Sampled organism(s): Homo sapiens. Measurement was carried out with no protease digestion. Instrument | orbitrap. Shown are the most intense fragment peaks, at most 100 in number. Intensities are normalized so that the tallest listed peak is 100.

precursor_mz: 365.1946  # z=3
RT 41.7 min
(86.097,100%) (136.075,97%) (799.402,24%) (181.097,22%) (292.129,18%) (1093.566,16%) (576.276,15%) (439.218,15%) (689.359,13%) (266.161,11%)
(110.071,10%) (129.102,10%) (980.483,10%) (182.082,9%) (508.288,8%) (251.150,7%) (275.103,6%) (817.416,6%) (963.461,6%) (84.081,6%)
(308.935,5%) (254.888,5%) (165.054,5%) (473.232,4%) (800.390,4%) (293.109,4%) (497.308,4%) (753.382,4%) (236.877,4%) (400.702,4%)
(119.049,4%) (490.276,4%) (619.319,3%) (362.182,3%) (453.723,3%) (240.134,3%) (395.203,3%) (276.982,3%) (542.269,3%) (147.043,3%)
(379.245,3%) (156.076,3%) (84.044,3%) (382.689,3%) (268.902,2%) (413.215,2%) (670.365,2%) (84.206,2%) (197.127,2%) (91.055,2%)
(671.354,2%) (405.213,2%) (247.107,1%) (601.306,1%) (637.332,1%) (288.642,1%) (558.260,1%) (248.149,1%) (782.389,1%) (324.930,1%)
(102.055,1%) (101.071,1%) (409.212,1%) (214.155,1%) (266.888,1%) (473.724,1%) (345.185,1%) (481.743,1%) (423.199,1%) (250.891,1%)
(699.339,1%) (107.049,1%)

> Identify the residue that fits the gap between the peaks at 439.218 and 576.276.
The gap is 137.058, which matches histidine (H), residue mass 137.059.

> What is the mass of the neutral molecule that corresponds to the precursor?
The m/z less the proton mass (1.00728), all multiplied by 3, is 1092.562 Da.

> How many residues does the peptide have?
Residue count: 8.

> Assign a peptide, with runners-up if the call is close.
- IYQIHKEY (confidence 0.99)

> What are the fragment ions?
y1 (182.082), y3 (439.218), y4 (576.276), y4^2 (288.642), y5 (689.359), y5^2 (345.185), y6 (817.416), y6^2 (409.212), y7 (980.483), b3 (405.213), y2-H2O (293.109), y5-H2O (671.354), y6-H2O (799.402), y6-NH3 (800.390), y6-NH3^2 (400.702), y7-NH3 (963.461), y7-H2O^2 (481.743), prec (1093.566), internal IH (251.150), internal HK (266.161), internal YQ (292.129), internal IHK (379.245), internal HKE (395.203), internal IHKE (508.288), internal YQIH (542.269), imm. E-H2O (84.044), imm. K-NH3 (84.081), imm. L/I (86.097), imm. Q (101.071), imm. E (102.055), imm. H (110.071), imm. Y (136.075)

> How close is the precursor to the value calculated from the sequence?
Error +1.4 ppm vs. calculated m/z 365.1941.

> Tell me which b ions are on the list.
b3.

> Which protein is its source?
Methionine synthase (MTR, Q99707), residues 78 to 85.